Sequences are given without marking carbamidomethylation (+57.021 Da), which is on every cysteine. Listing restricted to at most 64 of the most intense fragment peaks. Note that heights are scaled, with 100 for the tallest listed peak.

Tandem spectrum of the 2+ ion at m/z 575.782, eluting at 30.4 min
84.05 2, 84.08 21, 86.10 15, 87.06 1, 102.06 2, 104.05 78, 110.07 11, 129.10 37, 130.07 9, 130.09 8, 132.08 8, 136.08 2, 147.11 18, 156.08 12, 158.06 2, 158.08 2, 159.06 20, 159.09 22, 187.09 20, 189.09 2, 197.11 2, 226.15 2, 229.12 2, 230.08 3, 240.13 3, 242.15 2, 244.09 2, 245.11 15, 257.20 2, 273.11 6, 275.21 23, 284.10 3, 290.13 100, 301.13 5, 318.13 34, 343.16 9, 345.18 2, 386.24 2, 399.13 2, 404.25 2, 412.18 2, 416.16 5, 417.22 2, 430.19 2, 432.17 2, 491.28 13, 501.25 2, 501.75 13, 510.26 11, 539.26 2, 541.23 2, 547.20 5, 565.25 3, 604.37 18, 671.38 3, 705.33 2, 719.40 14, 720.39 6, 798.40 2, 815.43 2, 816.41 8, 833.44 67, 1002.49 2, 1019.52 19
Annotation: 84.05 (immonium E-H2O); 84.08 (immonium K-NH3); 86.10 (immonium L/I); 87.06 (immonium N); 102.06 (immonium E); 104.05 (immonium M); 129.10 (y1-H2O); 130.09 (y1-NH3); 147.11 (y1); 159.09 (immonium W); 229.12 (int DL); 230.08 (int ND); 257.20 (y2-H2O); 275.21 (y2); 290.13 (a2); 301.13 (int WN); 318.13 (b2); 343.16 (int NDL); 345.18 (int SEK); 386.24 (y3-H2O); 404.25 (y3); 416.16 (int WND); 417.22 (y7++); 432.17 (b3); 491.28 (y4); 501.75 (y8-NH3++); 510.26 (y8++); 547.20 (b4); 604.37 (y5); 719.40 (y6); 815.43 (y7-H2O); 816.41 (y7-NH3); 833.44 (y7); 1002.49 (y8-NH3); 1019.52 (y8)
Best candidate: MWNDLSEKK, very strong
Molecular formula: C50H79N13O16S; Calculated monoisotopic mass: 1149.5488 Da; Source protein: Nucleolar transcription factor 1 (UBTF, P17480); Position in protein: 444-452; Precursor neutral mass: 1149.549 Da

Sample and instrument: organism=Homo sapiens. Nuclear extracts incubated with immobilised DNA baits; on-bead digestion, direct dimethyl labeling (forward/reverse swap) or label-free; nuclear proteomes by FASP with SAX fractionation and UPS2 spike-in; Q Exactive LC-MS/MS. Conditions of this sample: treatment: SP1 motif DNA; method: label-free; digestion: trypsin and LysC. Digestion enzyme: trypsin. These are HCD spectra.